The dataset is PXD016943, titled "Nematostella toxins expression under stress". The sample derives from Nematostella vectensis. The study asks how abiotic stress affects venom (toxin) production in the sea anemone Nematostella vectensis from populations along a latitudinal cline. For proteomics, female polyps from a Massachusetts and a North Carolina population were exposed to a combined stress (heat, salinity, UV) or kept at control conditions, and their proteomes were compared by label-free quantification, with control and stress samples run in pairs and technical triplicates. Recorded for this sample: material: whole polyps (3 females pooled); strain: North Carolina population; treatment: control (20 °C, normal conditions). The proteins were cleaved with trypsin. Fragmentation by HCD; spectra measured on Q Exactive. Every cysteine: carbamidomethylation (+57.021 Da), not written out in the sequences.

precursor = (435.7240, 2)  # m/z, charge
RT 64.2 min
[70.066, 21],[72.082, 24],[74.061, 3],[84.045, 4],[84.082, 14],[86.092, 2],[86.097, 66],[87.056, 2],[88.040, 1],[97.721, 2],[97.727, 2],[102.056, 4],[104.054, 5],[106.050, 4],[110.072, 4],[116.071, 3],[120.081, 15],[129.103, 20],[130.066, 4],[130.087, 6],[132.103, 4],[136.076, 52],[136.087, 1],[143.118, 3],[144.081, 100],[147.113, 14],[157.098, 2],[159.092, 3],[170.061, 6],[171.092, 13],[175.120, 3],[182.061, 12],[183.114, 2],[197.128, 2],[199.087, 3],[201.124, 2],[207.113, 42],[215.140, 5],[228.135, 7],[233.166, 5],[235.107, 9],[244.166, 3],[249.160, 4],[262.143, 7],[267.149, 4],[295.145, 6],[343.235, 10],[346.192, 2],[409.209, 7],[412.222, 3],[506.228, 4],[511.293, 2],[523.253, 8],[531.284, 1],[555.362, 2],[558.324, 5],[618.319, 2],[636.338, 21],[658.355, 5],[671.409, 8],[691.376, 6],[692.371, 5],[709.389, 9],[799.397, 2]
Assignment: AYLNFDK
ID confidence: very strong, 99%
Chemical formula: C41H59N9O12
Share of listed intensity explained: 48%
Cleavages seen: 6 of 6
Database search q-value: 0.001
Precursor neutral mass: 869.433 Da
Specificity: one end was not made by the enzyme
Residues the ladder does not order: none
Fragment assignments: imm. K-NH3 (84.082) | imm. L/I (86.097) | imm. N (87.056) | imm. D (88.040) | imm. F (120.081) | y(1)-H2O (129.103) | y(1)-NH3 (130.087) | imm. Y (136.076) | y(1) (147.113) | a(2) (207.113) | LN internal (228.135) | b(2) (235.107) | y(2) (262.143) | y(3) (409.209) | y(4)-NH3 (506.228) | y(4) (523.253) | y(5) (636.338) | y(6) (799.397)